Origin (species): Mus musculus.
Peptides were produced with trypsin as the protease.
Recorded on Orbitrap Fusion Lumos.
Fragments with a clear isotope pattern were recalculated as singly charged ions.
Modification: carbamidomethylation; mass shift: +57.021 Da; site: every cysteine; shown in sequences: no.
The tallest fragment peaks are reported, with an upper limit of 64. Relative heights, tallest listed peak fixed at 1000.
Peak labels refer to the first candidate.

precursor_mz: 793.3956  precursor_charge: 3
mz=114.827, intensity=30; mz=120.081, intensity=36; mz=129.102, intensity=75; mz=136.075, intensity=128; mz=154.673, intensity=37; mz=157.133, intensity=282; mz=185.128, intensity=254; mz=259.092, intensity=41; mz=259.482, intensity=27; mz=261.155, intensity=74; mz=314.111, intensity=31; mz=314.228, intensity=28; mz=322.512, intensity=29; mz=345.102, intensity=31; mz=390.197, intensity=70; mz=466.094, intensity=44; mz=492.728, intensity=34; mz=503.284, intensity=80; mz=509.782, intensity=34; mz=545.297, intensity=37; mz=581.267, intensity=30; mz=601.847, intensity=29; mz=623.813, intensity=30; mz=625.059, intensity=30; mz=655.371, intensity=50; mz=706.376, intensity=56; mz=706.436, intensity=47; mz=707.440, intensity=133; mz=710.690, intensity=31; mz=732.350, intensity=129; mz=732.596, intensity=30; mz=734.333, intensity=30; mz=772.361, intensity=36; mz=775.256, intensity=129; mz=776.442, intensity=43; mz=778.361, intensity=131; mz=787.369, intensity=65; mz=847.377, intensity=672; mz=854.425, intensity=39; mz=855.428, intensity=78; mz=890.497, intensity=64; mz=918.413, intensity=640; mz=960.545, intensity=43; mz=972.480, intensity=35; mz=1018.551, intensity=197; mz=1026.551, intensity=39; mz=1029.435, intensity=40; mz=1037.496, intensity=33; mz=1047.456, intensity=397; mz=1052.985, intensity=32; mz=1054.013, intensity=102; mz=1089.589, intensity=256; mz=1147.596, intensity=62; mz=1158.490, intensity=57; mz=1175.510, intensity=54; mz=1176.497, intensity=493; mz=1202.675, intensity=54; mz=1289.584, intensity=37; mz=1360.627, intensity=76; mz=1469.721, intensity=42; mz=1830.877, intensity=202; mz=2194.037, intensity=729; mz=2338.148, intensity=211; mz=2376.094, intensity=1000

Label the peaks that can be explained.
261.155 [y2], 390.197 [y3], 503.284 [y4], 732.350 [y6], 847.377 [y7], 918.413 [y8], 1047.456 [y9], 1176.497 [y10], 1289.584 [y11], 1360.627 [y12], 1830.877 [y16], 972.480 [y17²⁺], 1054.013 [y18²⁺], 2194.037 [y19], 185.128 [b2], 890.497 [b8], 1018.551 [b9], 509.782 [b9²⁺], 1089.589 [b10], 545.297 [b10²⁺], 1202.675 [b11], 601.847 [b11²⁺], 129.102 [y1-H2O], 1158.490 [y10-H2O], 157.133 [a2], 259.092 [int EE], 345.102 [int N[+0.9840]ND], 136.075 [immonium Y]

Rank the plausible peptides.
LASYLDKVQALEEAN[+0.9840]NDLENK
Estimated probability: 98%

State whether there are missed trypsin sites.
Missed sites: 1, after K7.

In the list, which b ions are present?
b2, b8, b9, b10 and b11.

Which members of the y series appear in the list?
y2, y3, y4, y6, y7, y8, y9, y10, y11, y12, y16, y17, y18 and y19.